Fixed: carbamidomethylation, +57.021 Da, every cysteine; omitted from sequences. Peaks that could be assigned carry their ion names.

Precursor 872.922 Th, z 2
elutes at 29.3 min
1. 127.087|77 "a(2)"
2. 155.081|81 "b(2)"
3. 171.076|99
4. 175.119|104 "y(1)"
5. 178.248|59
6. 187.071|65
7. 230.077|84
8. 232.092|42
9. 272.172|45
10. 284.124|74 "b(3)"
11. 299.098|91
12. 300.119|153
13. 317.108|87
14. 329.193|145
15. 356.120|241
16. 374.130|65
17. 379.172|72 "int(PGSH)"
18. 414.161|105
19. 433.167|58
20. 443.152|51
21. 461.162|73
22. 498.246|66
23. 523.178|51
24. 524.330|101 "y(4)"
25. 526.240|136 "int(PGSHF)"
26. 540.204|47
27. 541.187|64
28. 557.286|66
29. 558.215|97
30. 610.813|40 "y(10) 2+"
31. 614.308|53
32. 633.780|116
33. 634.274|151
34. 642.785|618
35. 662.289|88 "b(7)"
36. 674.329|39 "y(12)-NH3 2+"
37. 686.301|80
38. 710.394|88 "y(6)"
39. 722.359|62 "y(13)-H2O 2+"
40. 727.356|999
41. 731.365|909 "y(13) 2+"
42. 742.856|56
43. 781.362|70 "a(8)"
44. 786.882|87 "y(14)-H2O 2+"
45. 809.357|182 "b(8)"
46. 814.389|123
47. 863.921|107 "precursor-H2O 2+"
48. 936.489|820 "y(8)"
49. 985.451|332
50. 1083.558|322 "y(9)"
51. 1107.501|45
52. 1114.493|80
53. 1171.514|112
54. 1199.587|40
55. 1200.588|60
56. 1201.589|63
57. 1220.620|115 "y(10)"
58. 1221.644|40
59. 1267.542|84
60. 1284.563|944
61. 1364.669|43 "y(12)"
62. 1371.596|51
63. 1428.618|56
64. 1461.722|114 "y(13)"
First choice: GPEPGSHFPEGEHVIR
Conf.: high
Modified residues: none
Elemental formula: C77H113N23O24
Calculated monoisotopic mass: 1743.8329 Da
Explained intensity: 39%
Organism: Homo sapiens
Measured neutral mass: 1743.829 Da
Residues the ladder does not order: G1-P2, G5-S6, P9-E10, G11-E12, H13-I15

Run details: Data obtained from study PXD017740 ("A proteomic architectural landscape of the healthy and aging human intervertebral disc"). The sample derives from Homo sapiens. Recorded for this sample: material: intervertebral disc; extract: 4M guanidine hydrochloride extract, tryptic peptides; fraction: high pH reversed-phase fraction 2. The protease here was trypsin. Instrument and fragmentation method: Orbitrap Fusion Lumos, HCD.